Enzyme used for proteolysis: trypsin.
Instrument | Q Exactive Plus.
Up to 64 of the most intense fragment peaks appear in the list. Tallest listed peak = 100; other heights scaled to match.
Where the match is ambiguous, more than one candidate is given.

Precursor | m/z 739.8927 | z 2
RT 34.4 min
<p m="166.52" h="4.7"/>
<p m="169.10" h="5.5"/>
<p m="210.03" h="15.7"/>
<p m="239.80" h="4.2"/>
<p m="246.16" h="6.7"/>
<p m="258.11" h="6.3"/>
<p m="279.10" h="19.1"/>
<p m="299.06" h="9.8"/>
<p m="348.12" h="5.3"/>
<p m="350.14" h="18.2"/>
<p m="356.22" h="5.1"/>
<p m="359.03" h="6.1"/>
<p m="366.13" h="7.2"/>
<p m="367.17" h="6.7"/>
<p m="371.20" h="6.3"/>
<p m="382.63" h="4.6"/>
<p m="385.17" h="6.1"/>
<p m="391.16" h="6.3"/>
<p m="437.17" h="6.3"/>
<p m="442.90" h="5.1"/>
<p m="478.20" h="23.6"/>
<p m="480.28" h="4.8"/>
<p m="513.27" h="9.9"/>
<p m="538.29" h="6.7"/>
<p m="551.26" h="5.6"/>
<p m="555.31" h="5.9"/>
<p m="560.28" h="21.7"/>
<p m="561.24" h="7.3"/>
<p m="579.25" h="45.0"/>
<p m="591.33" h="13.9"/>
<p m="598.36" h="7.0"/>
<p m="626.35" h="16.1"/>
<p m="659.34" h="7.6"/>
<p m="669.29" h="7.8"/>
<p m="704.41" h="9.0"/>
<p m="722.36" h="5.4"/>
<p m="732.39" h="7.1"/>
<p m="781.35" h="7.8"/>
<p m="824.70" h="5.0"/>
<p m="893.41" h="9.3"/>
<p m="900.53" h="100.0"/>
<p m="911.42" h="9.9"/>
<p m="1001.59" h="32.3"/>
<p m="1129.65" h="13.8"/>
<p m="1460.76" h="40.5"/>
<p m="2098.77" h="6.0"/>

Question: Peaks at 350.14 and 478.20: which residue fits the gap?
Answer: The spacing comes out at 128.06. That corresponds to glutamine (Q), residue mass 128.06.

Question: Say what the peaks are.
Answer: 246.16 y2 +AR; 591.33 y5 +MLT; 704.41 y6 +I; 900.53 y8 +PV; 1001.59 y9 +T; 1129.65 y10 +Q; 350.14 b3 +[Gln->pyro-Glu]-QTH; 478.20 b4 +Q; 579.25 b5 +T; 561.24 b5-H2O; 551.26 a5

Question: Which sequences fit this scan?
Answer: [Gln->pyro-Glu]-QTHQTPVIMLTAR
ID confidence: 0.99

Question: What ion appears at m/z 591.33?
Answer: m/z 591.33 = y5; the last 5 residues (MLTAR), charge 1+.

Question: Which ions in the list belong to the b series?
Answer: b3, b4 and b5.

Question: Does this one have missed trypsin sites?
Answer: Count: 0.